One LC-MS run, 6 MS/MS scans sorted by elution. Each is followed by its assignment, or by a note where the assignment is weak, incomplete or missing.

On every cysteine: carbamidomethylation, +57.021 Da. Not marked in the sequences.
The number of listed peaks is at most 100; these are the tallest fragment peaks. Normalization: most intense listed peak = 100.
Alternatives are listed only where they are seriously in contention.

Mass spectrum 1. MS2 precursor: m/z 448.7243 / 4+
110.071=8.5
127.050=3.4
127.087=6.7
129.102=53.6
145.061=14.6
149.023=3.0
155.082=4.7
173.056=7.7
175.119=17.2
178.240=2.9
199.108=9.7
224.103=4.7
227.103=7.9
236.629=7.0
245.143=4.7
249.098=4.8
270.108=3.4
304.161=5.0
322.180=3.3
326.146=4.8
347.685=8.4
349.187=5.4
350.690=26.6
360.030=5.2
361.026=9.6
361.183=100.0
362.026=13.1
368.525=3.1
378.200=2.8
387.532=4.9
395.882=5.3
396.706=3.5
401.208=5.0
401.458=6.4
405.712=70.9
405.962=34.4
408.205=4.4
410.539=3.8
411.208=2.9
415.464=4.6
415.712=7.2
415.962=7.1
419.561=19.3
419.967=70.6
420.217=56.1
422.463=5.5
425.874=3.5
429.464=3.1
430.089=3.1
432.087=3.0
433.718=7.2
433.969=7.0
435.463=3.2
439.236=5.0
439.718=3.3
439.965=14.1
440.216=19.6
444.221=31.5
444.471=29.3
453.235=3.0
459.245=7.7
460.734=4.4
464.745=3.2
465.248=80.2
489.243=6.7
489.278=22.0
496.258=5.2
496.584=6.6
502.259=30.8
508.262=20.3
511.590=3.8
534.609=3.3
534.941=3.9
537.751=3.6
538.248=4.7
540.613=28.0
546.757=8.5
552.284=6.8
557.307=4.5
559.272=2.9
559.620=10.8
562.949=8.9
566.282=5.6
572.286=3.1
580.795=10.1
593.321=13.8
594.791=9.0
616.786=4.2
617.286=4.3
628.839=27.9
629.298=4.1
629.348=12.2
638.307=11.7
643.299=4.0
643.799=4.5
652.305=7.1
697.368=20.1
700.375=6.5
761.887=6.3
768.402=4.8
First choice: DGPEHATRLN[Ammonia-loss]GTAKGER (75%) / another sequence or form (25%)
Interpreted peaks: y3 (361.183) | y13^3 (465.248) | y15^4 (405.712) | y16^4 (419.967) | y16^4 isotope (420.217) | y15^4 isotope (405.962) | parent-H2O^4 (444.221) | parent-NH3^4 (444.471) | y15^3 (540.613) | y12^2 (628.839) | y7-H2O^2 (350.690) | y4 (489.278) | y14^3 (508.262) | y13^2 (697.368) | y12^3 (419.561) | y1 (175.119) | a2 (145.061) | y11^2 (593.321) | y16^3 (559.620) | internal PE-CO (199.108) | immonium H (110.071) | internal PE (227.103) | b2 (173.056) | b13^2 (652.305) | y4-NH3^2 (236.629) | internal GP-CO (127.087) | b9^2 (489.243) | y7-H2O (700.375) | y14^2 (761.887) | y11^3 (395.882) | y2 (304.161) | internal GP (155.082) | y4^2 (245.143) | b13-H2O^2 isotope (643.799) | y8^2 (408.205) | b12^2 isotope (617.286) | b12^2 (616.786) | b13-H2O^2 (643.299) | b10^2 (537.751) | b3 (270.108) | y6-H2O^2 (322.180) | y9^2 (464.745)

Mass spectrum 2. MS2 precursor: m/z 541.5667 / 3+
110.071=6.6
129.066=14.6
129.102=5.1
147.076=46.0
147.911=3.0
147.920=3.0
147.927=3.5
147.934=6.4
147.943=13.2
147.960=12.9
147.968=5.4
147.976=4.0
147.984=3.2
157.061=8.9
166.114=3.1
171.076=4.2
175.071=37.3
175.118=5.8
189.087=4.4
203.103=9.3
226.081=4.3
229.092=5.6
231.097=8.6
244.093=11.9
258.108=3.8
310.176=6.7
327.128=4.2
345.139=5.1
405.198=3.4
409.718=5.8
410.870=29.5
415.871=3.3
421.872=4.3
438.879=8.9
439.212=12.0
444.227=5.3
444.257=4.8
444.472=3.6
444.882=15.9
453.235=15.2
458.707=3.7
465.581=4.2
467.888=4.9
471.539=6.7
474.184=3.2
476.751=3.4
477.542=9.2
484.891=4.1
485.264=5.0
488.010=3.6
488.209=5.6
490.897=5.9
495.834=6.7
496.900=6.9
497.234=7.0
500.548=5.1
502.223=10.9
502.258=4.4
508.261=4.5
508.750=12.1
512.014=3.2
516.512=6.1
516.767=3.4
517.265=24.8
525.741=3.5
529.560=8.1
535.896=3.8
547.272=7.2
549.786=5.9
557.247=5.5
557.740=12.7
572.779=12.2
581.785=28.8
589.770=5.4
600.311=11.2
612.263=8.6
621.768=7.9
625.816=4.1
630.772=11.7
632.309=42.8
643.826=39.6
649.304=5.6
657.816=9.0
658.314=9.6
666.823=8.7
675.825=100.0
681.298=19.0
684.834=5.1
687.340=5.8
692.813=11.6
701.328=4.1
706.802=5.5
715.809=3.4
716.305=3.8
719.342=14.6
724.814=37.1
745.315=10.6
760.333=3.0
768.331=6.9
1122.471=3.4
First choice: SSSTEQSS[Phospho]ASRLM[Oxidation]R (65%) / SSSTEQSSAS[Phospho]RLM[Oxidation]R (30%)
Interpreted peaks for the leading candidate: y12-H3PO4^2 (675.825) | a2 (147.076) | y11-H3PO4^2 (632.309) | b2 (175.071) | y12^2 (724.814) | y10-H3PO4^2 (581.785) | y9-H3PO4^2 (517.265) | y11^2 (681.298) | y8-H3PO4^2 (453.235) | y13-H3PO4^2 (719.342) | y9-NH3^2 (557.740) | b3-H2O (244.093) | y10^2 (630.772) | y12-CH4SO^2 (692.813) | y8^2 (502.223) | internal TE-CO (203.103) | b2-H2O (157.061) | internal TE (231.097) | y10-H2O^2 (621.768) | y13^2 (768.331) | y7-H3PO4^2 (409.718) | y1 (175.118) | y9-H2O^2 (557.247) | b4-H2O (345.139) | internal ST (189.087) | internal ST-H2O (171.076) | internal EQ (258.108) | y12-NH3^2 (716.305) | y7^2 (458.707) | y12-H2O^2 (715.809) | b5-H2O (474.184)

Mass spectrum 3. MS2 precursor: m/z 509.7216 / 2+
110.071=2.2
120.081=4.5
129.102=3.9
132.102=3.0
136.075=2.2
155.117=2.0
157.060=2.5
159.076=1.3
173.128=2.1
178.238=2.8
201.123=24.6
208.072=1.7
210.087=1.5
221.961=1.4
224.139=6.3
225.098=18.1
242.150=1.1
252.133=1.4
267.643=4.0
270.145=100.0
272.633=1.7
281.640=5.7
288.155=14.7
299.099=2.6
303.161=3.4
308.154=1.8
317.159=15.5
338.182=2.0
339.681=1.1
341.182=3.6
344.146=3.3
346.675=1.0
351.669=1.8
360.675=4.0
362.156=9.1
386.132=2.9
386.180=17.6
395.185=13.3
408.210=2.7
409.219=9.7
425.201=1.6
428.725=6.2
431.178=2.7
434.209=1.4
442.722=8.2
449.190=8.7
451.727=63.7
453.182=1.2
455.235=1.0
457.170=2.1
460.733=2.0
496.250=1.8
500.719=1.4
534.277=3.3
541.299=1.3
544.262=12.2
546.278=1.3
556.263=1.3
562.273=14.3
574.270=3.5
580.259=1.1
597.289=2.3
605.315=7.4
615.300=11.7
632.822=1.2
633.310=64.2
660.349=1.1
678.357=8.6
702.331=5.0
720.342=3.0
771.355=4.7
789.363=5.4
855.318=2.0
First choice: SHHSLASS[Phospho]L (99%)
Interpreted peaks: b6 (633.310) | y2-H3PO4 (201.123) | b2 (225.098) | b6^2 (317.159) | y3-H3PO4 (288.155) | b5 (562.273) | b8-H3PO4^2 (395.185) | b5-H2O (544.262) | b6-H2O (615.300) | internal HSLA (409.219) | b3 (362.156) | b4 (449.190) | a6 (605.315) | b5^2 (281.640) | b8-H3PO4 (789.363) | b7-H2O (702.331) | b7^2 (360.675) | b3-H2O (344.146) | a5 (534.277) | b7 (720.342) | y1 (132.102) | y3 (386.132) | b4-H2O (431.178) | y2 (299.099) | immonium H (110.071) | y4 (457.170) | internal HSL (338.182) | parent-H3PO4^2 (460.733) | b7-H2O^2 (351.669) | b6-H2O^2 (308.154) | b5-H2O^2 (272.633) | parent-H2O^2 (500.719) | internal AS (159.076)

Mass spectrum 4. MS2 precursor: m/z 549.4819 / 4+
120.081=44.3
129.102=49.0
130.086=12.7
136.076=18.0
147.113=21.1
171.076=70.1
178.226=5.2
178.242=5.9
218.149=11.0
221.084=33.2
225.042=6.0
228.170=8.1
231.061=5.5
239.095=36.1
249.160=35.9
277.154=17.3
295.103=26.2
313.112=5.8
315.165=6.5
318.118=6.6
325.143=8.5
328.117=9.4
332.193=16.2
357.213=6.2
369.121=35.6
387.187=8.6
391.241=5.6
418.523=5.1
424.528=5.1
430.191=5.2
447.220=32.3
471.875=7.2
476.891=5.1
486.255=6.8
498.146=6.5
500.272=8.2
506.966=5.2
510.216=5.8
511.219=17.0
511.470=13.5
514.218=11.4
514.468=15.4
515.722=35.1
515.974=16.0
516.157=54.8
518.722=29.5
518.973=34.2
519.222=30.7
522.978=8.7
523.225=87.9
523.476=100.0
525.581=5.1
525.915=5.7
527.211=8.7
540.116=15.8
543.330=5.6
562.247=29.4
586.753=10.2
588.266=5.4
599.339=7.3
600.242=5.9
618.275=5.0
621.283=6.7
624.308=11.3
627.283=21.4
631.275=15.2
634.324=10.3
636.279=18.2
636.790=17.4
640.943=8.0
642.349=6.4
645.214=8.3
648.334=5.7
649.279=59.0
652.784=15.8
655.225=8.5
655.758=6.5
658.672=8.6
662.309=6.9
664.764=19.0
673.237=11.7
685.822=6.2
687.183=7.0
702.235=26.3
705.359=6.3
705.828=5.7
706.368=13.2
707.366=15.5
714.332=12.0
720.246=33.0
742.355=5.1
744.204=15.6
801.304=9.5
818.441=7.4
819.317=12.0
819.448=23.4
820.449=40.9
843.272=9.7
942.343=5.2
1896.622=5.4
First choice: S[Phospho]MDDDFGVVKEEISDDNAK isolated at M+1 (90%)
Interpreted peaks: y6 (649.279) | y1-H2O (129.102) | immonium F (120.081) | y4 (447.220) | y5 (562.247) | y1 (147.113) | y3 (332.193) | y1-NH3 (130.086) | y11^2 (624.308) | y2 (218.149) | y6^2 (325.143) | y3-NH3 (315.165) | y4-NH3 (430.191)

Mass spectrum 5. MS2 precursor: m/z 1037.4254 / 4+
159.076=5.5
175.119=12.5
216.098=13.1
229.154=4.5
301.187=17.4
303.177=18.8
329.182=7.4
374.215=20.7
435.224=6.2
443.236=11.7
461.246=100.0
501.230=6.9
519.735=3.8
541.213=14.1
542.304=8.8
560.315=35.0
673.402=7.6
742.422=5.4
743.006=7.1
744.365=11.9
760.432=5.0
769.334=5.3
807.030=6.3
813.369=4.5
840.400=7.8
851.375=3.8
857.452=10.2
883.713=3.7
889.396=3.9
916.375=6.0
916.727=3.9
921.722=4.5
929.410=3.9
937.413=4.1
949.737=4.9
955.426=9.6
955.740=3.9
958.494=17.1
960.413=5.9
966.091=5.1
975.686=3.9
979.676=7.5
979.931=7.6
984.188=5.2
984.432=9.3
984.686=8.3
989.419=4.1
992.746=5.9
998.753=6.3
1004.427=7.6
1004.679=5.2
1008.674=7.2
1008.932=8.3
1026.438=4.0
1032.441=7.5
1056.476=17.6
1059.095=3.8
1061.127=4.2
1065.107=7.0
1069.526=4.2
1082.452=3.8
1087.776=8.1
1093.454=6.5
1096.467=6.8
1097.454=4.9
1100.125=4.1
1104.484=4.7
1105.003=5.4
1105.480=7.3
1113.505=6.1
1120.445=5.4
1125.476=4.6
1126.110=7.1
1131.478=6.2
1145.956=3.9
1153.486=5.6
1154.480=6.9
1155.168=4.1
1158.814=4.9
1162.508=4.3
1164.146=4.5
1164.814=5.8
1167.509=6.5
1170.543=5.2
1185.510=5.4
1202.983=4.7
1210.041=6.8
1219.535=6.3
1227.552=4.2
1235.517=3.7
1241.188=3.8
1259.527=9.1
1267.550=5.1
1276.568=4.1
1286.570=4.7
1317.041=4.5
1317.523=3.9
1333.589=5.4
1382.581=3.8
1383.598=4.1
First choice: TGGIGDSRPPS[Phospho]FHPHAGGGS[Phospho]QENLDNDTETDS[Phospho]LVSAQR (65%) / TGGIGDS[Phospho]RPPS[Phospho]FHPHAGGGSQENLDNDTETDS[Phospho]LVSAQR (15%) / TGGIGDS[Phospho]RPPSFHPHAGGGS[Phospho]QENLDNDTETDS[Phospho]LVSAQR (10%)
Interpreted peaks for the leading candidate: y4 (461.246) | y5 (560.315) | y3 (374.215) | y2 (303.177) | y9 (1056.476) | a4 (301.187) | y9-H3PO4 (958.494) | b3 (216.098) | y1 (175.119) | b8 (744.365) | y4-H2O (443.236) | y8-H3PO4 (857.452) | y8 (955.426) | y5-H2O (542.304) | y7 (840.400) | y6 (673.402) | b4 (329.182) | b11 (1105.480) | b6 (501.230) | b24-H3PO4^2 (1210.041) | b22-H3PO4^2 (1096.467) | y10-H2O (1167.509) | b23-H3PO4^2 (1153.486) | b2 (159.076) | y7-H3PO4 (742.422) | y10 (1185.510) | b25-H3PO4^2 (1267.550) | y11 (1286.570) | y8-H2O (937.413) | y9-H2O^2 (519.735) | b12-NH3 (1235.517)

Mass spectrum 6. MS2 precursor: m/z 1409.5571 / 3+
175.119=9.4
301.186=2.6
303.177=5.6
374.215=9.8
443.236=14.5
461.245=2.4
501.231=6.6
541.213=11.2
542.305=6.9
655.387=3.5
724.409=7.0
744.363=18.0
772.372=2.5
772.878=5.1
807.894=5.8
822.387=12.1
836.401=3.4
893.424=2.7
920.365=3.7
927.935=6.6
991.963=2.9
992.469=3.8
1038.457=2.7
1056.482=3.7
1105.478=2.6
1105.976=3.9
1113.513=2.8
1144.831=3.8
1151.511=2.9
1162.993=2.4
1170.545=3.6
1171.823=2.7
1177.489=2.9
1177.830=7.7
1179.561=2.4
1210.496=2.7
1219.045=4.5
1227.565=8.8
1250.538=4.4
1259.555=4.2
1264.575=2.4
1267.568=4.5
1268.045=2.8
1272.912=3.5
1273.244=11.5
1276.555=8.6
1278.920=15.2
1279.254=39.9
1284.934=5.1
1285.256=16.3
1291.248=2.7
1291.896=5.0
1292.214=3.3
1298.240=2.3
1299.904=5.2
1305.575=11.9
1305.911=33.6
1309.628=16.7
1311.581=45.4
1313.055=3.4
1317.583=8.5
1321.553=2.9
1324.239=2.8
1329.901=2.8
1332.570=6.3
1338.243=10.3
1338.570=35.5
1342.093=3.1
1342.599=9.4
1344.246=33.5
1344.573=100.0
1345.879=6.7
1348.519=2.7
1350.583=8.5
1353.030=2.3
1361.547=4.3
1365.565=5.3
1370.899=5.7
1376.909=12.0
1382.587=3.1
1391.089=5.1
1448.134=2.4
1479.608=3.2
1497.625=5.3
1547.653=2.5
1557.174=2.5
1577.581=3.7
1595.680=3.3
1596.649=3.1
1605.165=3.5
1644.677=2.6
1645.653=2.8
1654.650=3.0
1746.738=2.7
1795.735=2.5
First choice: TGGIGDSRPPSFHPHAGGGS[Phospho]QENLDNDT[Phospho]ETDS[Phospho]LVS[Phospho]AQR (85%) / TGGIGDSRPPSFHPHAGGGS[Phospho]QENLDNDTET[Phospho]DS[Phospho]LVS[Phospho]AQR (10%)
Interpreted peaks for the leading candidate: b8 (744.363) | b13 (1309.628) | y4-H3PO4 (443.236) | y7-H3PO4 (822.387) | parent-H3PO4^3 (1376.909) | y4 (541.213) | y3 (374.215) | y1 (175.119) | b27-H3PO4^2 isotope (1342.599) | b25-H3PO4^2 (1227.565) | b25^2 (1276.555) | y5-H3PO4 (542.305) | b20-H3PO4^2 (927.935) | b6 (501.231) | b16^2 (807.894) | y2 (303.177) | b27^2 (1391.089) | b24^2 (1219.045) | b22^2 isotope (1105.976) | b21-H3PO4^2 isotope (992.469) | y13-H3PO4 (1577.581) | y7 (920.365) | b22-H3PO4^2 (1056.482) | y6-H3PO4 (655.387) | b31-H3PO4^2 (1605.165) | b17^2 (836.401) | b30^2 (1596.649) | b27-H3PO4^2 (1342.093) | b21-H3PO4^2 (991.963) | b31-NH3^2 (1645.653) | b25-NH3^2 (1268.045) | b23-H3PO4^2 (1113.513) | y11-H3PO4 (1348.519) | y9-H3PO4 (1038.457) | b19^2 (893.424) | b22^2 (1105.478) | b15^2 (772.372) | b30-H3PO4^2 (1547.653)

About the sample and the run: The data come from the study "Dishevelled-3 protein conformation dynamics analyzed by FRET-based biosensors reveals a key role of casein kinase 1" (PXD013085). Organism(s): Homo sapiens. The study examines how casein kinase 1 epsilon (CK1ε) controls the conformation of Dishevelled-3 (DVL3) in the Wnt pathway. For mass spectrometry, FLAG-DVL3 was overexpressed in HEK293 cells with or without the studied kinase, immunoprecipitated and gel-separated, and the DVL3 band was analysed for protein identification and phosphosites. Digestion of the proteins employed trypsin. Ion dissociation was performed by HCD.